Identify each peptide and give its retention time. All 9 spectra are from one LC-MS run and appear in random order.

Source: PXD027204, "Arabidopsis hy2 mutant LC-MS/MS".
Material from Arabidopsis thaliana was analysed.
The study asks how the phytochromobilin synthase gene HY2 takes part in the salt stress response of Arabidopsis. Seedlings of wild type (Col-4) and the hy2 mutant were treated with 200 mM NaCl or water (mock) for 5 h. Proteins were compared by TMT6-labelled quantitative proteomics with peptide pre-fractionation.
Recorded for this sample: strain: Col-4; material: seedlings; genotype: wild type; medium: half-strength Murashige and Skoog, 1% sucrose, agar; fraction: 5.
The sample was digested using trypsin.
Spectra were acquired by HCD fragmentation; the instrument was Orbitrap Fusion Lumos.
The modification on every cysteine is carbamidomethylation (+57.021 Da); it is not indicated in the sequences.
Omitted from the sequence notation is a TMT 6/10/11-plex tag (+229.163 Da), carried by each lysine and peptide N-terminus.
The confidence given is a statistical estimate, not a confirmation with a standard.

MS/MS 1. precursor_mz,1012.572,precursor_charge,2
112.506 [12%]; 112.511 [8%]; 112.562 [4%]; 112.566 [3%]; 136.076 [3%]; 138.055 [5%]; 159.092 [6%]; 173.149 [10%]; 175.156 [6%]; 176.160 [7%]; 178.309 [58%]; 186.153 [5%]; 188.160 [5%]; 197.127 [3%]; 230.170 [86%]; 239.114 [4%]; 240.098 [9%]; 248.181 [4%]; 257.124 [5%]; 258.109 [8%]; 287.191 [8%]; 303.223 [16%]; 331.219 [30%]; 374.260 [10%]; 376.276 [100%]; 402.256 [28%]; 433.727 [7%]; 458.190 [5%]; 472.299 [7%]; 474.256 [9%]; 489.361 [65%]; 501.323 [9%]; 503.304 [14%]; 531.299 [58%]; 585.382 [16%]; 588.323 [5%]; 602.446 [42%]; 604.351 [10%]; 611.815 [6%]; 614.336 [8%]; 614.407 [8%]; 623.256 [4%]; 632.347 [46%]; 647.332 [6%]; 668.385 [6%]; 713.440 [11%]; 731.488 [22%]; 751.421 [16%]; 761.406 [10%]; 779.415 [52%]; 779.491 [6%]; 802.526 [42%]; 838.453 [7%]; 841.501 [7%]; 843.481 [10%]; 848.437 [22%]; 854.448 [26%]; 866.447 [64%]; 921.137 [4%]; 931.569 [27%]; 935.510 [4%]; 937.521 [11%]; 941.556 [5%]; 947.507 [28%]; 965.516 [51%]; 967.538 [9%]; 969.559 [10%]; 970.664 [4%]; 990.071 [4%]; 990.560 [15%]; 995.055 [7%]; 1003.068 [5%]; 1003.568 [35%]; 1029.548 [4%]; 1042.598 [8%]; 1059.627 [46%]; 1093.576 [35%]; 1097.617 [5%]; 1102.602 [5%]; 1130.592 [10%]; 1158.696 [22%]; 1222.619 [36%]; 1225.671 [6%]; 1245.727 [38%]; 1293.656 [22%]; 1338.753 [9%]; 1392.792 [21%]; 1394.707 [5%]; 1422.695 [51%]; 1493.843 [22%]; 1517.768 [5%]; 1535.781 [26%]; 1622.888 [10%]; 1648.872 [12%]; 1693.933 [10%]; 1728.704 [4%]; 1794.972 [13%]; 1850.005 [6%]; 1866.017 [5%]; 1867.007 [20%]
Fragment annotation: y1 = 376.276; y2 = 489.361; y3 = 602.446; y4 = 731.488; y5 = 802.526; y6 = 931.569; y7 = 1059.627; y8 = 1158.696; y9 = 1245.727; y10 = 1392.792; y11 = 1493.843; y12 = 1622.888; y13 = 1693.933; b1 = 331.219; b2 = 402.256; b3 = 531.299; b4 = 632.347; b5 = 779.415; b6 = 866.447; b7 = 965.516; b8 = 1093.576; b9 = 1222.619; b10 = 1293.656; b11 = 1422.695; b12 = 1535.781; b13 = 1648.872; y7-NH3 = 1042.598; y13-H2O^2 = 838.453; b4-H2O = 614.336; b5-H2O = 761.406; b6-H2O = 848.437; b7-H2O = 947.507; b12-H2O = 1517.768; a1 = 303.223; a2 = 374.260; a3 = 503.304; a4 = 604.351; a5 = 751.421; a7 = 937.521; a11 = 1394.707; parent-H2O^2 = 1003.568; QE-H2O internal = 240.098; QE internal = 258.109; QEAE internal = 458.190; tag ion = 230.170
Top hit: TAETFSVQEAEILK
Reliability: 99%
Further peaks fit a co-eluting peptide: ELIQQQQQLQQQESMIGEYEK [z=3] - b2 = 472.299; b3 = 585.382; y3 = 668.385; b4 = 713.440; b5 = 841.501; y5 = 854.448; y6 = 967.538; b6 = 969.559; b7 = 1097.617; b8 = 1225.671; b9 = 1338.753
tR = 87.4 min

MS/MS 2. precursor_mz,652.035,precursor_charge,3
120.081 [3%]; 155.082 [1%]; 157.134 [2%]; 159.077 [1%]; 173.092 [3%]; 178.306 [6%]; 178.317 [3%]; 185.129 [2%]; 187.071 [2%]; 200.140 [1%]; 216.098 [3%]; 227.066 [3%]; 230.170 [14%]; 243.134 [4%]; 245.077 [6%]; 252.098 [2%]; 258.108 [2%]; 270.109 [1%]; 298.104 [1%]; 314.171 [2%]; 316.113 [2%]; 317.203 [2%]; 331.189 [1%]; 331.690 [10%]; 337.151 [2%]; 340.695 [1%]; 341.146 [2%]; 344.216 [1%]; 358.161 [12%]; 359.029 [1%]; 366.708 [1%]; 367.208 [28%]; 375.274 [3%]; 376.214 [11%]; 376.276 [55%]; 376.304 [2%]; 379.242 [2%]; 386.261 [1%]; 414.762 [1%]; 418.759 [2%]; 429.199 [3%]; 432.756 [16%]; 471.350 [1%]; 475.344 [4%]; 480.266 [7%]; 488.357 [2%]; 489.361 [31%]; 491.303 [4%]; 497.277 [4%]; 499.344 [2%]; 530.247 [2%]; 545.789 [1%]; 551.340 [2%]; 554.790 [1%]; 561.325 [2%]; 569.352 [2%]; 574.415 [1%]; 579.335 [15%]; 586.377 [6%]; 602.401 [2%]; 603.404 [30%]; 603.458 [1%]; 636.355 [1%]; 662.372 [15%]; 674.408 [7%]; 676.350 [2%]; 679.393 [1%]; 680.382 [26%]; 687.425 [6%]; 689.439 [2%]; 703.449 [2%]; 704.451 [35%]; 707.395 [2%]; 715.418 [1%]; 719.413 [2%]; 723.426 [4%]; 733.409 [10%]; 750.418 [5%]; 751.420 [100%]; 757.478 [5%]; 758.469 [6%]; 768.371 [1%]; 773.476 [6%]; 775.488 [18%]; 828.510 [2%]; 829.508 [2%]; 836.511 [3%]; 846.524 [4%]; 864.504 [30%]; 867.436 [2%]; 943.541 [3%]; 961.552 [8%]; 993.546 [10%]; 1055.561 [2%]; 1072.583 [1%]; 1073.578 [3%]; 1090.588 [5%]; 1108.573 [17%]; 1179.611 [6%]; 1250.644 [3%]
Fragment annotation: y1 = 376.276; y2 = 489.361; y3 = 603.404; y4 = 704.451; y5 = 775.488; y6 = 846.524; y7 = 961.552; y8 = 1090.588; b1 = 317.203; b2 = 480.266; b3 = 579.335; b4 = 680.382; b5 = 751.420; b6 = 864.504; b7 = 993.546; b8 = 1108.573; b9 = 1179.611; b10 = 1250.644; y2-H2O = 471.350; y3-NH3 = 586.377; y4-NH3 = 687.425; y4-NH3^2 = 344.216; y5-H2O = 757.478; y5-NH3 = 758.469; y5-H2O^2 = 379.242; y6-H2O = 828.510; y6-H2O^2 = 414.762; y7-H2O = 943.541; y8-H2O = 1072.583; y8-NH3 = 1073.578; b3-H2O = 561.325; b4-H2O = 662.372; b5-H2O = 733.409; a3 = 551.340; a5 = 723.426; a6 = 836.511; TA-H2O internal = 155.082; AI-CO internal = 157.134; DA-CO internal = 159.077; TA internal = 173.092; AI internal = 185.129; DA internal = 187.071; TN internal = 216.098; ED-H2O internal = 227.066; IE internal = 243.134; ED internal = 245.077; DAA internal = 258.108; EDA-H2O internal = 298.104; AIE internal = 314.171; EDA internal = 316.113; IED internal = 358.161; AIED internal = 429.199; tag ion = 230.170; y6-H2O isotope = 829.508
Top hit: SYVTAIEDAATNLK
Reliability: 99%
tR = 98.7 min

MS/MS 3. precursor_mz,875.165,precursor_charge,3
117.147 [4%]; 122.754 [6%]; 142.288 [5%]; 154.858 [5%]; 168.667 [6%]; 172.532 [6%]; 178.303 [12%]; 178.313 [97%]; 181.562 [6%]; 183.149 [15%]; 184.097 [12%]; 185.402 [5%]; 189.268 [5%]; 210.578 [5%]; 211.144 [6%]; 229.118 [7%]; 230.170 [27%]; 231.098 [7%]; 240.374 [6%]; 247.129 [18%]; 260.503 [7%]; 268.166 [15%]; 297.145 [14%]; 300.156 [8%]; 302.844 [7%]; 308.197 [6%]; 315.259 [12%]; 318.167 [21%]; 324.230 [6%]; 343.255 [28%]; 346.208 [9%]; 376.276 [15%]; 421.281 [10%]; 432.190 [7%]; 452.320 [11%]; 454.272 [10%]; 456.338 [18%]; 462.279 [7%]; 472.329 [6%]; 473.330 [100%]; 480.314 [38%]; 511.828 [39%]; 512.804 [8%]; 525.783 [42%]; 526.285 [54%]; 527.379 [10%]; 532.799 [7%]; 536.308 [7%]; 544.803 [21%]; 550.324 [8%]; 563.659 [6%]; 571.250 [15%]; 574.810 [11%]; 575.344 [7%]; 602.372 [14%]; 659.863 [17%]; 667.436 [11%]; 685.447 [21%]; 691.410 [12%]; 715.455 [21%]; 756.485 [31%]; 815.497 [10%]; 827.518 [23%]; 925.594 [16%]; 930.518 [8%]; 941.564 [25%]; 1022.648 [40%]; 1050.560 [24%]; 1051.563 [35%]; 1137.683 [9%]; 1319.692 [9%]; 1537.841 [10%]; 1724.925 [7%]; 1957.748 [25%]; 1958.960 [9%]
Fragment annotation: y1 = 376.276; y2 = 473.330; y3 = 602.372; y4 = 715.455; y6 = 925.594; y7 = 1022.648; y7^2 = 511.828; y8 = 1137.683; b1 = 343.255; b2 = 456.338; b3 = 527.379; b5 = 685.447; b6 = 756.485; b7 = 827.518; b8 = 941.564; b5-H2O = 667.436; b14-CH4SO = 1537.841; a1 = 315.259; PPI internal = 308.197; PIL internal = 324.230; PPIL internal = 421.281; NM(ox)GI internal = 432.190; PPILE internal = 550.324; tag ion = 230.170
Top hit: IIAGTAANM(ox)GIDIDPPILEPK
Reliability: 99%
tR = 94.6 min

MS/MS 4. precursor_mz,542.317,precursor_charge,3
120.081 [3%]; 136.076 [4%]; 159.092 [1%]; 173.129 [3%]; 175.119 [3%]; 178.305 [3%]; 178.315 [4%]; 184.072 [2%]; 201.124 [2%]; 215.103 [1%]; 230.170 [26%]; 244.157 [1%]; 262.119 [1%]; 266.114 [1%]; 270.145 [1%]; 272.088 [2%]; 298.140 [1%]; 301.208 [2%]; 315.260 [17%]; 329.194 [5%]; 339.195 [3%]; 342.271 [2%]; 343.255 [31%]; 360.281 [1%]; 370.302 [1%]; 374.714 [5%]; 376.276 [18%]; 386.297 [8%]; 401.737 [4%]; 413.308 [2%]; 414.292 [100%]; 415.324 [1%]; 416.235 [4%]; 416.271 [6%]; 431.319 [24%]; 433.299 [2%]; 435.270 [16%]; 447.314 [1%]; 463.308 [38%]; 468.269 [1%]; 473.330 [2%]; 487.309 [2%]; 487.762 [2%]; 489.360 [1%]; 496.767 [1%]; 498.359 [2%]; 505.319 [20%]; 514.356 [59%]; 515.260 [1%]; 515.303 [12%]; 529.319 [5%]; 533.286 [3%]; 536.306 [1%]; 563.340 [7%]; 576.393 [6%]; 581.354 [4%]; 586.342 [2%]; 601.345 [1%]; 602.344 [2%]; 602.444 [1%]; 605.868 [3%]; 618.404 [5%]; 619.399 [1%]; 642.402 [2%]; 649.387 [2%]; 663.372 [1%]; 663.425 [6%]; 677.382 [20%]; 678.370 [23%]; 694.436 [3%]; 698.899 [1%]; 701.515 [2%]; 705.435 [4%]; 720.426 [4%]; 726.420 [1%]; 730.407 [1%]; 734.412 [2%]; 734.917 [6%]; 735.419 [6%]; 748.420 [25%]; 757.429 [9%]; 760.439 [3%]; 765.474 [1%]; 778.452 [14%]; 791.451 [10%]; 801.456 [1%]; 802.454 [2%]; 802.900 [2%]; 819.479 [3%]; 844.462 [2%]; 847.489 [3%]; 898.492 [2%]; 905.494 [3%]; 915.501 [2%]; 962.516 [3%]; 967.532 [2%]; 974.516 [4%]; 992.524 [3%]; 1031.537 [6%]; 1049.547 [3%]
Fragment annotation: y1 = 376.276; y2 = 463.308; y3 = 576.393; y4 = 663.425; y5 = 778.452; b2 = 416.271; b3 = 563.340; b4 = 677.382; b5 = 748.420; b6 = 847.489; b7 = 962.516; b8 = 1049.547; y5-H2O = 760.439; b5-H2O = 730.407; b8-H2O = 1031.537; a4 = 649.387; a5 = 720.426; immonium F = 120.081; tag ion = 230.170
Top hit: SVFNAVDSISK
Reliability: 99%
Further peaks fit a co-eluting peptide: ADILDSALLRPGR [z=3] - y1 = 175.119; y3 = 329.194; b2 = 416.235; b3 = 529.319; b4 = 642.402; b5 = 757.429; b6 = 844.462; b7 = 915.501
tR = 80.6 min

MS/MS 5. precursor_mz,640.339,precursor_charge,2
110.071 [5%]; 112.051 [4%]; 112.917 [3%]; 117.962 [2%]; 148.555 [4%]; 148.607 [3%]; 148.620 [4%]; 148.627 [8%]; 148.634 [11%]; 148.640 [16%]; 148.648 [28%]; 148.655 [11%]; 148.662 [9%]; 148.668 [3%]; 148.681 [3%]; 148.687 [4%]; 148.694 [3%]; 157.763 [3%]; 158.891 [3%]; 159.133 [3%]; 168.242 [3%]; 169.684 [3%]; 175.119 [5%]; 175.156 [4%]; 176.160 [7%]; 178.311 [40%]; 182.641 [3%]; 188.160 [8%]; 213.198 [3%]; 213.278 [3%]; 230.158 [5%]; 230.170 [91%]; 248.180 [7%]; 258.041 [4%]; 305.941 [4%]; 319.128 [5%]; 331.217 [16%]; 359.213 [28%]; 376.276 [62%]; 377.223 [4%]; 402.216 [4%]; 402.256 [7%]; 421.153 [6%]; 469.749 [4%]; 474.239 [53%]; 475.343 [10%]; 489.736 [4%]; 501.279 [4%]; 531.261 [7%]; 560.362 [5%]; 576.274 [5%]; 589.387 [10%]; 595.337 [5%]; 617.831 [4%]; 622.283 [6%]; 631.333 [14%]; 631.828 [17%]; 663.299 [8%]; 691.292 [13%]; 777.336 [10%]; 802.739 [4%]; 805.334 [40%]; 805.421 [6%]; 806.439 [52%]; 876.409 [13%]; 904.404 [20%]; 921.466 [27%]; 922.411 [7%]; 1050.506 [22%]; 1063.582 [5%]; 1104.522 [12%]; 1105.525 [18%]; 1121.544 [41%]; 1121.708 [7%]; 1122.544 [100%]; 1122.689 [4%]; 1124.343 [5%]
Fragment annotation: y1 = 376.276; y2 = 475.343; y3 = 589.387; y5 = 806.439; y6 = 921.466; b1 = 359.213; b2 = 474.239; b3 = 531.261; b4 = 691.292; b5 = 805.334; b6 = 904.404; a1 = 331.217; a4 = 663.299; a5 = 777.336; a6 = 876.409; parent-H2O^2 = 631.333; parent-NH3^2 = 631.828; tag ion = 230.170
Top hit: EDGCNVK
Reliability: 99%
tR = 18.3 min

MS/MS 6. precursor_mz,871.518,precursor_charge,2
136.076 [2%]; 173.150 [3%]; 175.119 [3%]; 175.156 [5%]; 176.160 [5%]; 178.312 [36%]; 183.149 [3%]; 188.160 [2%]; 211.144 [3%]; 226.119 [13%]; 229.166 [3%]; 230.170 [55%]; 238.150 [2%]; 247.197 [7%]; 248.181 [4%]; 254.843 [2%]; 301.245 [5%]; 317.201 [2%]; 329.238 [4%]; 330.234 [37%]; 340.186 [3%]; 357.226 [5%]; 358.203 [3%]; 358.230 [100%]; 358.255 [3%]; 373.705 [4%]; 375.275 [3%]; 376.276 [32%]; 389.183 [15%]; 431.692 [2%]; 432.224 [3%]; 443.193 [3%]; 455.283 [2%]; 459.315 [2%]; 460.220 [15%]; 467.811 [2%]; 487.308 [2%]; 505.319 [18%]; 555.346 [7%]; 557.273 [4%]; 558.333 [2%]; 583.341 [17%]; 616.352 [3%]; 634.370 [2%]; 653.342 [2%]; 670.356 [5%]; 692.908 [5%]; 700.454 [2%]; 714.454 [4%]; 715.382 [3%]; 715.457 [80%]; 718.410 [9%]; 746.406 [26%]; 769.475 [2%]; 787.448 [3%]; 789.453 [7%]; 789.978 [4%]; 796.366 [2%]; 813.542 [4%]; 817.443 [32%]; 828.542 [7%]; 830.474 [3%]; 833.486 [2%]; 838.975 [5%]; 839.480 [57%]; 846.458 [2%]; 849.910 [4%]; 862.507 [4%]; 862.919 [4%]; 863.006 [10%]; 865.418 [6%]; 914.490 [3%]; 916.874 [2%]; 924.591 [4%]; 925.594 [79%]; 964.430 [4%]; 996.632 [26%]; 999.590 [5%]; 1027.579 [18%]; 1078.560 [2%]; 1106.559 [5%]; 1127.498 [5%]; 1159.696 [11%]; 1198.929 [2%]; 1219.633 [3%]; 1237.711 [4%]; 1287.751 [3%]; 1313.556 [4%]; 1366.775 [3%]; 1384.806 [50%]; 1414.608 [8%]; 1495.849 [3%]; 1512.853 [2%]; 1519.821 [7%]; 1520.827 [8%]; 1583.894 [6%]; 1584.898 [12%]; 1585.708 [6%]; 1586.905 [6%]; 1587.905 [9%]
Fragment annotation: y1 = 376.276; y2 = 505.319; y4 = 715.457; y5 = 828.542; y6 = 925.594; y7 = 996.632; y8 = 1159.696; y9 = 1287.751; y10 = 1384.806; y10^2 = 692.908; b1 = 358.230; b2 = 455.283; b3 = 583.341; b4 = 746.406; b5 = 817.443; b6 = 914.490; b7 = 1027.579; b9 = 1237.711; y2-H2O = 487.308; a1 = 330.234; a3 = 555.346; a4 = 718.410; a5 = 789.453; a7 = 999.590; parent-H2O^2 = 862.507; parent-NH3^2 = 863.006; PL-CO internal = 183.149; PL internal = 211.144; PQ internal = 226.119; PIE internal = 340.186; PQY internal = 389.183; PQYA internal = 460.220; PQYAP internal = 557.273; PQYAPL internal = 670.356; immonium Y = 136.076; tag ion = 230.170
Top hit: QPQYAPLPIEK
Reliability: 99%
tR = 66.4 min

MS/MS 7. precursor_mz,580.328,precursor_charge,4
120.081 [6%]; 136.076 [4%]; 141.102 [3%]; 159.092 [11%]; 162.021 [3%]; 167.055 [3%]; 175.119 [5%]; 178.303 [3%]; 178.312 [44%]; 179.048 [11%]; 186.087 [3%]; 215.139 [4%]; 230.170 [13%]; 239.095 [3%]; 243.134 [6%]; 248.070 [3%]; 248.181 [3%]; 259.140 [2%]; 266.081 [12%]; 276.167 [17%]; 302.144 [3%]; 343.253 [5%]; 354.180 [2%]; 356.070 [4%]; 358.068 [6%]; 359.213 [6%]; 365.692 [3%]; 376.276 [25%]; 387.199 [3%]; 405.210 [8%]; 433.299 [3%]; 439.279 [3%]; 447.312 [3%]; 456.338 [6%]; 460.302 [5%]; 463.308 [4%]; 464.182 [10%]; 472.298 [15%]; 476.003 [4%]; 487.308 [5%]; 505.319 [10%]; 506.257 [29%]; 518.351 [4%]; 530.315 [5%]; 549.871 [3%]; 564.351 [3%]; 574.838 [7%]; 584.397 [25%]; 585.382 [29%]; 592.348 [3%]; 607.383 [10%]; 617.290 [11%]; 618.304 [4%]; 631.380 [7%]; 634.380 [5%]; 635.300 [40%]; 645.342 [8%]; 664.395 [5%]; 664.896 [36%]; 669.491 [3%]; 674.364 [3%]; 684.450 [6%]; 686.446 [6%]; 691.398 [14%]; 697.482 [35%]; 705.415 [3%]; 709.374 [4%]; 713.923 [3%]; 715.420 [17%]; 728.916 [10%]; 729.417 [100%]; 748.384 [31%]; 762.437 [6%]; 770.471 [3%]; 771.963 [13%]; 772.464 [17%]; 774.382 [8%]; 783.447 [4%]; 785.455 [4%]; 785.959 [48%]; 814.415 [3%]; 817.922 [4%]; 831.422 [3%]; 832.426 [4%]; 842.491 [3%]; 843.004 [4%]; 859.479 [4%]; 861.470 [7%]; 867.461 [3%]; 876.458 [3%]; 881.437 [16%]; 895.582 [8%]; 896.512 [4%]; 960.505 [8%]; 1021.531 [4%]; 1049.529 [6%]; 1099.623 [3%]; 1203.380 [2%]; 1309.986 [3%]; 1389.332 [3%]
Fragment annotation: y1 = 175.119; y2 = 276.167; y3 = 405.210; y4 = 506.257; y5 = 635.300; y6 = 748.384; y7 = 861.470; y12^2 = 817.922; y13^2 = 867.461; b1 = 359.213; b2 = 472.298; b3 = 585.382; b4 = 684.450; b6^2 = 549.871; b7^2 = 607.383; b8^2 = 664.896; b9^2 = 729.417; b10^2 = 785.959; y2-NH3 = 259.140; y3-H2O = 387.199; y5-H2O = 617.290; y6-H2O^2 = 365.692; EL-CO internal = 215.139; EL internal = 243.134; GKD internal = 530.315; GKDD internal = 645.342; tag ion = 230.170
Top hit: ELLVGKDDELLETETR
Reliability: 99%
tR = 81.2 min

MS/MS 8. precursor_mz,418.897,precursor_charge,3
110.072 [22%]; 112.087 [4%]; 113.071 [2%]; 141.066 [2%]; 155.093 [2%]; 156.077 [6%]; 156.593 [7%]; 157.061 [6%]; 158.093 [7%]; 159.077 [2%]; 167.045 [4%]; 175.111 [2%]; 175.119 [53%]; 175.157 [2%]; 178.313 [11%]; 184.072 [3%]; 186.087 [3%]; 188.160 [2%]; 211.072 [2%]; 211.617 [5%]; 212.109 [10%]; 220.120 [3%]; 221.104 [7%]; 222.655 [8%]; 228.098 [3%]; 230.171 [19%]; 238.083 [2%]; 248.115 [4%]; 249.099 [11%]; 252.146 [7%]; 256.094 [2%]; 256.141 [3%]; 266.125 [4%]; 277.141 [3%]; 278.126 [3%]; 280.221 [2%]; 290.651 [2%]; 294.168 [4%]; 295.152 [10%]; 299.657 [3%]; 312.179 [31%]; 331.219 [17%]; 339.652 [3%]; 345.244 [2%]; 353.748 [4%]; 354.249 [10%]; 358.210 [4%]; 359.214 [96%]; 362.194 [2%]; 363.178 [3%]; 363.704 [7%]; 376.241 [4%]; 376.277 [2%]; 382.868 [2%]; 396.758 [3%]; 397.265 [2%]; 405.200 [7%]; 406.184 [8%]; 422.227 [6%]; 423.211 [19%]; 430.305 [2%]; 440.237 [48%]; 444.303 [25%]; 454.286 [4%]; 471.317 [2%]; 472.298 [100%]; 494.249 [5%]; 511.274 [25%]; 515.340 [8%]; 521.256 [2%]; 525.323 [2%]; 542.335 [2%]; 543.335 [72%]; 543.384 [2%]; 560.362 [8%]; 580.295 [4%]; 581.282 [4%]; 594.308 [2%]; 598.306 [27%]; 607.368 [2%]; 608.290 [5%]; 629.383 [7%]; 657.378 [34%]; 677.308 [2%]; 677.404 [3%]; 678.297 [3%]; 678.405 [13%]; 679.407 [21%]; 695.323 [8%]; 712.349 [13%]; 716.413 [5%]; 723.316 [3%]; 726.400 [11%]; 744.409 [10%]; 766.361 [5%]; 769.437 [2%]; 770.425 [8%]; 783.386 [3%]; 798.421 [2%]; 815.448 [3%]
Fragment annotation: y1 = 175.119; y2 = 312.179; y2^2 = 156.593; y3 = 440.237; y4 = 511.274; y4^2 = 256.141; y5 = 598.306; y5^2 = 299.657; y6 = 712.349; y7 = 783.386; b1 = 359.214; b2 = 472.298; b3 = 543.335; b4 = 657.378; b5 = 744.409; b6 = 815.448; y1-NH3 = 158.093; y2-H2O = 294.168; y2-NH3 = 295.152; y3-H2O = 422.227; y3-NH3 = 423.211; y3-NH3^2 = 212.109; y4-NH3 = 494.249; y5-H2O = 580.295; y5-NH3 = 581.282; y5-H2O^2 = 290.651; y6-NH3 = 695.323; y7-NH3 = 766.361; b2-H2O = 454.286; b3-H2O = 525.323; b5-H2O = 726.400; b6-NH3 = 798.421; a1 = 331.219; a2 = 444.303; a3 = 515.340; a4 = 629.383; a5 = 716.413; SA-H2O internal = 141.066; SA internal = 159.077; AN internal = 186.087; QH internal = 266.125; immonium H = 110.072; immonium R-NH3 = 112.087; tag ion = 230.171
Top hit: EIANSAQHR
Reliability: 99%
tR = 10.3 min

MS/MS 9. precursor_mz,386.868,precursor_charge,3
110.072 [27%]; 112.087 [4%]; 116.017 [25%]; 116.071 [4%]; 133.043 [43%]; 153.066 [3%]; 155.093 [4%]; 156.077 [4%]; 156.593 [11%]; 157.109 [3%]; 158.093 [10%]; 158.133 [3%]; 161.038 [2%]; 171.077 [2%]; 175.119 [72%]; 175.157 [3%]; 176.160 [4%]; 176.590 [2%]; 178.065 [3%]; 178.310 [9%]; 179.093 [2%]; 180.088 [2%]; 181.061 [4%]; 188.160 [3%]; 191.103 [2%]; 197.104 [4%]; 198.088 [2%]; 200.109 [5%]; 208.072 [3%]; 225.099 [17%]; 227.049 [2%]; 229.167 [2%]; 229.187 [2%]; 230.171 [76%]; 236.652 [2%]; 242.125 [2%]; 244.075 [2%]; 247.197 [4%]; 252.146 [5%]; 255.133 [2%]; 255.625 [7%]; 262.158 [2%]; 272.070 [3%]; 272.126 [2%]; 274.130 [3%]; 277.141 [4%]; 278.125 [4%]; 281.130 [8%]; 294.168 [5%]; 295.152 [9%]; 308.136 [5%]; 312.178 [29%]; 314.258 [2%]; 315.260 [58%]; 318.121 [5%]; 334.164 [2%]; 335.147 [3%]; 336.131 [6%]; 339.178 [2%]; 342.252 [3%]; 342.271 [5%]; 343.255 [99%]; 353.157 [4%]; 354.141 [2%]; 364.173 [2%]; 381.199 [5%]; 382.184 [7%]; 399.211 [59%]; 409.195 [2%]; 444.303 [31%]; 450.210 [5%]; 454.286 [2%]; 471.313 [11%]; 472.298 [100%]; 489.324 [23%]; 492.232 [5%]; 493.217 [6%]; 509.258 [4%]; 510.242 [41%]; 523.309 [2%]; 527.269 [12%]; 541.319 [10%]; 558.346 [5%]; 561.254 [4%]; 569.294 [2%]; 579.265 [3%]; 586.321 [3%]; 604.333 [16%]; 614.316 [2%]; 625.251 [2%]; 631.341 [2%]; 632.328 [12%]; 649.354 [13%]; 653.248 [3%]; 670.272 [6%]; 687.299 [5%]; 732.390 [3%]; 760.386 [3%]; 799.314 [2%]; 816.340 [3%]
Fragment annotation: y1 = 175.119; y2 = 312.178; y2^2 = 156.593; y3 = 399.211; y3^2 = 200.109; y4 = 527.269; y5 = 687.299; y6 = 816.340; b1 = 343.255; b2 = 472.298; b3 = 632.328; b4 = 760.386; y1-H2O = 157.109; y1-NH3 = 158.093; y2-H2O = 294.168; y2-NH3 = 295.152; y3-H2O = 381.199; y3-NH3 = 382.184; y3-H2O^2 = 191.103; y4-H2O = 509.258; y4-NH3 = 510.242; y4-H2O^2 = 255.133; y4-NH3^2 = 255.625; y5-NH3 = 670.272; y5-H2O^2 = 335.147; y6-NH3 = 799.314; b2-H2O = 454.286; b3-H2O = 614.316; a1 = 315.260; a2 = 444.303; a3 = 604.333; a4 = 732.390; SH-CO internal = 197.104; SH internal = 225.099; QSH internal = 353.157; immonium H = 110.072; immonium R-NH3 = 112.087; immonium C(cam) = 133.043; tag ion = 230.171
Top hit: IECQSHR
Reliability: 99%
tR = 10.2 min